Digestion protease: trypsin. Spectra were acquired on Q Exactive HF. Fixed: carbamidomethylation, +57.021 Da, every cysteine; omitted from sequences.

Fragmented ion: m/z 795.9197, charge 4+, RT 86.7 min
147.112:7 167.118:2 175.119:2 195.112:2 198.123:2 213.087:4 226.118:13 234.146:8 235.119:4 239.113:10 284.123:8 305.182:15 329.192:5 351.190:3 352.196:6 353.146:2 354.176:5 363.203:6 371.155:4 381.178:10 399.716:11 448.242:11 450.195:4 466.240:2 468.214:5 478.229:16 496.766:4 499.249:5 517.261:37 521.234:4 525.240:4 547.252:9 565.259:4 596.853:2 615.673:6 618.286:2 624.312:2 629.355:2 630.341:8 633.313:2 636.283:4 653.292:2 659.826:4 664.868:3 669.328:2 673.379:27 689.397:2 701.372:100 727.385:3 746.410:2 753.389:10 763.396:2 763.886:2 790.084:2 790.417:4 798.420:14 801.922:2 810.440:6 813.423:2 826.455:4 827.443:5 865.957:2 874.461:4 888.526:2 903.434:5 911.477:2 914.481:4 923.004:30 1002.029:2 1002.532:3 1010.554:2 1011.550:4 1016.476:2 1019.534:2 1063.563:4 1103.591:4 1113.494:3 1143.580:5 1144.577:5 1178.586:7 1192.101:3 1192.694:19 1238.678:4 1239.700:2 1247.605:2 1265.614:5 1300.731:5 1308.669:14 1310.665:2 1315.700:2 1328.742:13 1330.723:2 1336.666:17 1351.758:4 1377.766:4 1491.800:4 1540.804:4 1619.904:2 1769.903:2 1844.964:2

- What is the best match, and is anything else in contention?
  TARPFGAPPPADSAPQQNGQPLRPLVPDASK (99%)

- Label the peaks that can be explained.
  m/z 147.112: y1
m/z 167.118: internal-PP-CO
m/z 195.112: internal-PP
m/z 198.123: internal-PQ-CO
m/z 213.087: internal-PD
m/z 226.118: internal-PQ
m/z 234.146: y2
m/z 284.123: internal-PAD
m/z 305.182: y3
m/z 329.192: b3
m/z 351.190: b7++
m/z 354.176: internal-PQQ
m/z 363.203: internal-APPP
m/z 371.155: internal-PADS
m/z 399.716: b8++
m/z 448.242: b9++
m/z 468.214: internal-PQQN
m/z 478.229: internal-PPPAD
m/z 496.766: b10++
m/z 499.249: y5-H2O
m/z 517.261: y5
m/z 525.240: internal-PQQNG
m/z 565.259: internal-PPPADS
m/z 596.853: y11++
m/z 615.673: y17+++
m/z 624.312: b13-H2O++
m/z 630.341: b6
m/z 633.313: b13++
m/z 653.292: internal-PQQNGQ
m/z 659.826: b14-H2O++
m/z 673.379: a7
m/z 689.397: y13++
m/z 701.372: b7
m/z 746.410: y14++
m/z 798.420: b8
m/z 801.922: y15-NH3++
m/z 810.440: y15++
m/z 826.455: y8
m/z 827.443: y24+++
m/z 865.957: y16-NH3++
m/z 874.461: y16++
m/z 914.481: y17-NH3++
m/z 923.004: y17++
m/z 1002.029: y19++
m/z 1002.532: y19++ isotope
m/z 1063.563: b11
m/z 1143.580: y22++
m/z 1178.586: b12
m/z 1192.101: y23++
m/z 1192.694: y11
m/z 1247.605: b13-H2O
m/z 1265.614: b13
m/z 1308.669: a14
m/z 1336.666: b14
m/z 1377.766: y13
m/z 1491.800: y14
m/z 1619.904: y15
m/z 1844.964: y17

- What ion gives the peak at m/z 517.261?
  What appears at m/z 517.261 is y5, namely the last 5 residues (PDASK), charge 1+.

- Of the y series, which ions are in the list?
  y1, y2, y3, y5, y8, y11, y13, y14, y15, y16, y17, y19, y22, y23 and y24.

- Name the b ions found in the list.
  b3, b6, b7, b8, b9, b10, b11, b12, b13 and b14.

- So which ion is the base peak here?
  The peak at m/z 701.372 is assigned to b7, which represents the first 7 residues (TARPFGA), charge 1+.